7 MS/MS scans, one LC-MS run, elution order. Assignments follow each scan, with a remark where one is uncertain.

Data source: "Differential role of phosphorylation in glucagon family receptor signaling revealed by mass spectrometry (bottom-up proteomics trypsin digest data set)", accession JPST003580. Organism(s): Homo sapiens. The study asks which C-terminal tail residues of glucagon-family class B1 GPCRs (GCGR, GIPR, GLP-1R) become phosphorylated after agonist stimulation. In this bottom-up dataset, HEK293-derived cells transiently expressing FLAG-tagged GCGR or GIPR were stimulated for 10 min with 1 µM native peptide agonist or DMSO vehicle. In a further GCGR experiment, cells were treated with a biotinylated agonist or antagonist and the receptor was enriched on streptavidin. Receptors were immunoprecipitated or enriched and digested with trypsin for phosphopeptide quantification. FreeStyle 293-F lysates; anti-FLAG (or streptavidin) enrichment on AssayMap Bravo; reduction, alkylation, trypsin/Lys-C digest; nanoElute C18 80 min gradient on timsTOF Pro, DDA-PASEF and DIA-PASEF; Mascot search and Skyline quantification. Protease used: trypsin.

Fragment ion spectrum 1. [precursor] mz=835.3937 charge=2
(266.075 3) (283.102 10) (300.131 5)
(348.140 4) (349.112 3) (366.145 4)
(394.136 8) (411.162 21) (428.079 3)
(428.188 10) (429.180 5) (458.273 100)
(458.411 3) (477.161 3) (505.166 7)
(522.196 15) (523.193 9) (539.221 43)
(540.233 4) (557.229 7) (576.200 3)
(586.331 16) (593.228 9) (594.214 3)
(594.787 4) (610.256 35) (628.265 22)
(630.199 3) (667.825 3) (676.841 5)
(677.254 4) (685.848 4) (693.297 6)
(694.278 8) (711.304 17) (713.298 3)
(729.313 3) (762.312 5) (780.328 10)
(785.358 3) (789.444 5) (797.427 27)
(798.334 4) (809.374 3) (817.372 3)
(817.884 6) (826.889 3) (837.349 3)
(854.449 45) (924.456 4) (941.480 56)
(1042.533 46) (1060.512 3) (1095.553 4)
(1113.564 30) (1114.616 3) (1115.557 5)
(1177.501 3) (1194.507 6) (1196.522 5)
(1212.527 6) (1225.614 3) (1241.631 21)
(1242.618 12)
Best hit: [+57.0215]-ENQQATSGPNQPSVR
Confidence: 40%
Could also be: E[+57.0215]NQQATSGPNQPSVR, 20%
These differ only in where the modification sits.
Peaks accounted for for the first candidate:
b2-H2O 283.102
b3-H2O 411.162
y4 458.273
b4-H2O 539.221
b4 557.229
y5 586.331
b5-H2O 610.256
b5 628.265
b6-H2O 711.304
b6 729.313
y7 797.427
b7-H2O 798.334
precursor-NH3^2 826.889
y8 854.449
y9-NH3 924.456
y9 941.480
y10 1042.533
y11-H2O 1095.553
y11 1113.564
b11-H2O 1194.507
b11 1212.527
y12 1241.631

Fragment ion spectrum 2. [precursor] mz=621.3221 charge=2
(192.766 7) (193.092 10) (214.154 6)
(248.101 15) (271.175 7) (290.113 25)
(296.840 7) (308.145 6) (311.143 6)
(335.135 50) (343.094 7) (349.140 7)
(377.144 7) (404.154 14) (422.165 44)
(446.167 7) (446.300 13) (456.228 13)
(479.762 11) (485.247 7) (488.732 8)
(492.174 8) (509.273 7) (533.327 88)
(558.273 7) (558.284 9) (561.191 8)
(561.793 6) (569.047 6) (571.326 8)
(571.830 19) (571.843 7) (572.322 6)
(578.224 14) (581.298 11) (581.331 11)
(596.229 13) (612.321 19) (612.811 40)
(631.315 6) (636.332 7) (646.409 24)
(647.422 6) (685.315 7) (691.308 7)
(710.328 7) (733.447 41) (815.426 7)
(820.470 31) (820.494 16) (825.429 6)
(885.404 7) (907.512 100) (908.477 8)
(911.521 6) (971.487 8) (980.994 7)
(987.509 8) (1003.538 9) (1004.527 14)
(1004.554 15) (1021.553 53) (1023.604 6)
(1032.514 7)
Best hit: [+57.0215]-YNSSSISSVLK
Confidence: 90%
Could also be: none close
Elemental formula: C53H88N14O20 | Calculated monoisotopic mass: 1240.6299 Da | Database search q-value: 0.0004 | Source protein: RNA-binding protein FXR2 (FXR2, P51116) | Location: 502-512 | Protein's organism: Homo sapiens | Residues the ladder does not order: S8-K11
Peaks accounted for:
b2 335.135
b3-H2O 404.154
b3 422.165
y4 446.300
b4-NH3 492.174
y5 533.327
b5-H2O 578.224
b5 596.229
precursor-H2O^2 612.321
precursor-NH3^2 612.811
y6 646.409
b6-H2O 691.308
y7 733.447
y8 820.470
y9 907.512
y10-H2O 1003.538
y10-NH3 1004.527
y10 1021.553

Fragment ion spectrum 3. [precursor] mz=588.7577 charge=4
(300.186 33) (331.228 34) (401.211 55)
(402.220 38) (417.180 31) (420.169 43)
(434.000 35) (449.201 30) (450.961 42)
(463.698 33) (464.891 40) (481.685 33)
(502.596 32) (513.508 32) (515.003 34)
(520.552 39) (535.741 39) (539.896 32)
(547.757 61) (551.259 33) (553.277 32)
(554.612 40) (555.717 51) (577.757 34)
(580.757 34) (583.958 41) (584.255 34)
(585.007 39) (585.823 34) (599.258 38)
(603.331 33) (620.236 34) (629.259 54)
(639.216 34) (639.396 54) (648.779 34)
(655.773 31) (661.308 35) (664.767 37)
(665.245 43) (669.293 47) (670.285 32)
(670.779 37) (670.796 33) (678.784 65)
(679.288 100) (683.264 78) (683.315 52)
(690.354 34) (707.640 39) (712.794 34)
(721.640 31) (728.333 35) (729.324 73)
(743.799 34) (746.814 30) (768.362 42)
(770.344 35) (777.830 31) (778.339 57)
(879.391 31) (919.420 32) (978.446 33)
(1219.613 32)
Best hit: DVHEDSLTVVFENNWQPER plus a calcium ion in place of two protons (+37.947 Da), site not determined
Confidence: 40%
Could also be: none close
Peaks accounted for:
y3 401.211
b8^2 449.201
y8^2 555.717
precursor-H2O^4 584.255
y9-H2O^2 620.236
y9^2 629.259
b6-H2O 665.245
y10-NH3^2 670.285
y10^2 678.784
y10^2+i 679.288
b6 683.264
y11^2 728.333
y12-NH3^2 770.344
b7-H2O 778.339
b8-H2O 879.391
b9-H2O 978.446

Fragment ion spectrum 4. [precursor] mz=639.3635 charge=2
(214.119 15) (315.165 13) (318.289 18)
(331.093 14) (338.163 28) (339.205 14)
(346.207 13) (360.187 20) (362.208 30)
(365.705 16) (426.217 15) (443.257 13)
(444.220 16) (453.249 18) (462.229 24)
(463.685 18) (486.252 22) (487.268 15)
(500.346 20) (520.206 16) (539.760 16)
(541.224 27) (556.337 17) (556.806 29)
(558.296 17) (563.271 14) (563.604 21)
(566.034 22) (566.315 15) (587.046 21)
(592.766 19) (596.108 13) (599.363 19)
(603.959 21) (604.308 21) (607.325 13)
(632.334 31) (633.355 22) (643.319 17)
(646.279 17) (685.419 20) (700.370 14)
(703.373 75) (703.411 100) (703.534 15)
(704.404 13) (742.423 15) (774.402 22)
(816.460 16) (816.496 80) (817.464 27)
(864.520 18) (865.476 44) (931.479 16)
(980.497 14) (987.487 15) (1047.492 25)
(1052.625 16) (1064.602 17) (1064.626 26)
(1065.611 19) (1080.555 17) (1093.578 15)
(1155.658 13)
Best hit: [+57.0215]-GVTFLFPIQAK
Confidence: 70%
Could also be: none close
Peaks accounted for:
b2 214.119
b3 315.165
y3 346.207
int(TFL) 362.208
b4-H2O 444.220
b4 462.229
y5 556.337
y6 703.411
y7 816.496
y9 1064.602
y9+i 1065.611

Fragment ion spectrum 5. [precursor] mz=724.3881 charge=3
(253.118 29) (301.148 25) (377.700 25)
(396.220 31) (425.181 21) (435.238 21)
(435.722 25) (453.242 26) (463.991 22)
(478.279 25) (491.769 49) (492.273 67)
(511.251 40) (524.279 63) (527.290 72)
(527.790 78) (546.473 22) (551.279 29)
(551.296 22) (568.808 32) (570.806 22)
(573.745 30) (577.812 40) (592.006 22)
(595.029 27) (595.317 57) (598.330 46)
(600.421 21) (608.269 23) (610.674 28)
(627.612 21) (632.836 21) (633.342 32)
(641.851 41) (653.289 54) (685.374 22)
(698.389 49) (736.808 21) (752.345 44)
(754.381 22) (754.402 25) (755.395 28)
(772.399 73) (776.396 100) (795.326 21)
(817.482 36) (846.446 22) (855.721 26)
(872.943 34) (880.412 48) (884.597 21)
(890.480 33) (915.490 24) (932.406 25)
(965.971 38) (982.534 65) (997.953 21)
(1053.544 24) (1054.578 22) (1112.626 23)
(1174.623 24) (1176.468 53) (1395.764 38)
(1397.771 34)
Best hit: HFVTISSPLATQIPQAVGAAY
Confidence: 99%
Could also be: none close
Elemental formula: C100H155N25O29 | Calculated monoisotopic mass: 2170.1423 Da | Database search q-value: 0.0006 | Source protein: 2-oxoisovalerate dehydrogenase subunit alpha, mitochondrial (BCKDHA, P12694) | Location: 201-221 | Protein's organism: Homo sapiens | Peptide ends: one end was not made by the enzyme | Residues the ladder does not order: H1-I5, P14-Q15, V17-A19, A20-Y21
Peaks accounted for:
y2 253.118
b7-H2O^2 377.700
b8^2 435.238
b9^2 491.769
b10^2 527.290
b10^2+i 527.790
y6 551.279
b11-H2O^2 568.808
b11^2 577.812
b5 598.330
b12-H2O^2 632.836
b12-NH3^2 633.342
b12^2 641.851
b6 685.374
b13^2 698.389
b7-H2O 754.381
b7 772.399
y8 776.396
b16^2 846.446
b18-H2O^2 915.490
b9 982.534
b13 1395.764

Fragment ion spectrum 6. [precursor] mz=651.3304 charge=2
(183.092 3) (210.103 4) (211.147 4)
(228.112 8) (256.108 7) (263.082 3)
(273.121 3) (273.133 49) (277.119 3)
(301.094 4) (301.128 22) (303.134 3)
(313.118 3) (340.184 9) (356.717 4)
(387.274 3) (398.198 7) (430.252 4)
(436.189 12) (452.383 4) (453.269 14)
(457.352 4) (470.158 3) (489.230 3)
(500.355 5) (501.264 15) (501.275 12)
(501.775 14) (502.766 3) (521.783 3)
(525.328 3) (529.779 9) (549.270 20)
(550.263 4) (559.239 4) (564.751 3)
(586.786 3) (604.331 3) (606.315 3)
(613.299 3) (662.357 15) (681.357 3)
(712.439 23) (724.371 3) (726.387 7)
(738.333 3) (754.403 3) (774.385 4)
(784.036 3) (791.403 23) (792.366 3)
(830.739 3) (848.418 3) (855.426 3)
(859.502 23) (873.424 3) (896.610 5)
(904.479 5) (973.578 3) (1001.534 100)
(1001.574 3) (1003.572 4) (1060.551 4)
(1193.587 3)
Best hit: no peptide assigned

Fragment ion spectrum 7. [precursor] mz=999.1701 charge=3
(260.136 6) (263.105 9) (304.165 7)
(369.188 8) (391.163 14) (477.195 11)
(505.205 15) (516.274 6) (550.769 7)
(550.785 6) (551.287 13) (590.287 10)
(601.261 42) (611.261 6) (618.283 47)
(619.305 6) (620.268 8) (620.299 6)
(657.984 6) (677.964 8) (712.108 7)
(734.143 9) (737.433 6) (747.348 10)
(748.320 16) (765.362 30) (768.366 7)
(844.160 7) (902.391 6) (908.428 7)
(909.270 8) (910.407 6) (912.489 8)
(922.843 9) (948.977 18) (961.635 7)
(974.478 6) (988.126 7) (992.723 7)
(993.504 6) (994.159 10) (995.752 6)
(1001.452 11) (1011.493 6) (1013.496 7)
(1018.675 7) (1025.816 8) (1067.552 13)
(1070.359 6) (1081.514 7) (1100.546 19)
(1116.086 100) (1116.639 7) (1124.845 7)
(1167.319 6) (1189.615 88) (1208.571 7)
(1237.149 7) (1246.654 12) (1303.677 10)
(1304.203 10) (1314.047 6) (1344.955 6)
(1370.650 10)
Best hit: N[+0.9840]FQNIFPPSATLHLSNIPPSVSEEDLK
Confidence: 85%
Could also be: none close
Elemental formula: C135H207N33O44 | Calculated monoisotopic mass: 2994.4975 Da | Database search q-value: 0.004 | Source protein: Polypyrimidine tract-binding protein 1 (PTBP1, P26599) | Location: 471-497 | Protein's organism: Homo sapiens | Residues the ladder does not order: N1-F2, P8-I17, P18-K27
Peaks accounted for:
b2 263.105
b3 391.163
b4 505.205
y10^2 550.785
b5-NH3 601.261
b5 618.283
b6-H2O 747.348
b6-NH3 748.320
b6 765.362
precursor-NH3^3 993.504
y20^2 1067.552
y10 1100.546
y21^2 1116.086
y22^2 1189.615
y23-H2O^2 1237.149